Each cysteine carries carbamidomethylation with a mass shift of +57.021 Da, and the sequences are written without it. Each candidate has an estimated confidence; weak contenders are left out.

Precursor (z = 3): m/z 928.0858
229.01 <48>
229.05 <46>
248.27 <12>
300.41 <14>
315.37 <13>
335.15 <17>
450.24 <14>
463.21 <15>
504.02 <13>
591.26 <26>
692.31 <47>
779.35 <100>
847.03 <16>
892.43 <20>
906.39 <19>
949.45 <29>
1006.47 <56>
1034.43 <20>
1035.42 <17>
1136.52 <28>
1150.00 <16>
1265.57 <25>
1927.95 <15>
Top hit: GSIQVPKYEEEEEEEGGLSTQQCR (prob. 90%)
Mods: only the fixed ones; Formula: C114H180N32O47S; Monoisotopic mass: 2781.2399 Da; Share of listed intensity explained: 49%; Backbone bonds with an ion: 8 of 23; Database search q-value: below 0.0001; Source protein: Prickle-like protein 2 (PRICKLE2, Q7Z3G6); Residues: 496-519; Precursor neutral mass: 2781.236 Da; Order not fixed by the main ion series: G1-E15, C23-R24
Peak labels: [(335.15, "y2"), (463.21, "y3"), (591.26, "y4"), (692.31, "y5"), (779.35, "y6"), (892.43, "y7"), (949.45, "y8"), (1006.47, "y9")]

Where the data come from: Taxon: Homo sapiens. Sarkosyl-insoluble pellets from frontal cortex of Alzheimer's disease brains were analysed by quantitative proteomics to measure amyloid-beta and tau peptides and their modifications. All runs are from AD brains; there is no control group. The sample: material: frontal cortex; clinical group: Alzheimer's disease. The enzyme used for digestion was trypsin. Measured on Orbitrap Eclipse (HCD).